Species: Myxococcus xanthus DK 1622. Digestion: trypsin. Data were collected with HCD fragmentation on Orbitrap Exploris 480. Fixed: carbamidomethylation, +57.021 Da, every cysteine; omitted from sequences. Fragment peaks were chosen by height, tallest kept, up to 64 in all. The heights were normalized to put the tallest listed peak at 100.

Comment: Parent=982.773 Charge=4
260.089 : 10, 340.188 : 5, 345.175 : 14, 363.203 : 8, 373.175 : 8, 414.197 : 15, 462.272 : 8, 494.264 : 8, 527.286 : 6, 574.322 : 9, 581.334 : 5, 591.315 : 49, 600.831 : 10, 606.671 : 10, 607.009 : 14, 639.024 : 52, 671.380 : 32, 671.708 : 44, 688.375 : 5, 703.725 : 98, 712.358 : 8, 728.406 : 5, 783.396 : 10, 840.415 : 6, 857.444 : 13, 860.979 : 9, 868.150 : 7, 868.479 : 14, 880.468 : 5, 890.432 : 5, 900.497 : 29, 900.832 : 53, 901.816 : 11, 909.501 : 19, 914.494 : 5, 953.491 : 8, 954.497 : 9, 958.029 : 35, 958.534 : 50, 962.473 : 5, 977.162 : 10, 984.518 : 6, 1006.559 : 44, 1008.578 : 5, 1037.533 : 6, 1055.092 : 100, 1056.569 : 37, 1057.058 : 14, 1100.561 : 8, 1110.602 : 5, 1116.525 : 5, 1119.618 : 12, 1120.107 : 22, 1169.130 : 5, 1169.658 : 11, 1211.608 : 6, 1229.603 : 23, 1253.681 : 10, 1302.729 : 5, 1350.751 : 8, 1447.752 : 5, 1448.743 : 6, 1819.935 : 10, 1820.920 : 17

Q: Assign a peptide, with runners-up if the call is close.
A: GSDIPELAGLFEPPPAVEPPPPPPAIAAPPPPEPARPSR (confidence 99%)

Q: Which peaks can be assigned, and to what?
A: 909.501: y8+, 1006.559: y9+, 600.831: y11++, 728.406: y14++, 860.979: y17++, 574.322: y17+++, 606.671: y18+++, 958.029: y19++, 639.024: y19+++, 671.380: y20+++, 1055.092: y21++, 703.725: y21+++, 1119.618: y22++, 1169.130: y23++, 868.150: y26+++, 900.497: y27+++, 1110.602: y33+++, 260.089: b3+, 373.175: b4+, 712.358: b7+, 783.396: b8+, 840.415: b9+, 953.491: b10+, 1100.561: b11+, 1229.603: b12+, 1819.935: b18+, 1253.681: y12-H2O+, 1211.608: b12-H2O+, 345.175: a4+, 340.188: internal-IPE, 363.203: internal-PPPA, 462.272: internal-PPPAV, 494.264: internal-PPAVE, 581.334: internal-PELAGL, 591.315: internal-PPPAVE, 607.009: y18+++ M+1, 671.708: y20+++ M+1, 868.479: y26+++ M+1, 900.832: y27+++ M+1, 954.497: b10+ M+1, 958.534: y19++ M+1

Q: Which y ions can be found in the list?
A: y8, y9, y11, y14, y17, y18, y19, y20, y21, y22, y23, y26, y27 and y33.

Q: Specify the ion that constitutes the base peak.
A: The signal at m/z 1055.092 is annotated y21++: the last 21 residues (PPPPPPAIAAPPPPEPARPSR), charge 2+.

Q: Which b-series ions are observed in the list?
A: b3, b4, b7, b8, b9, b10, b11, b12 and b18.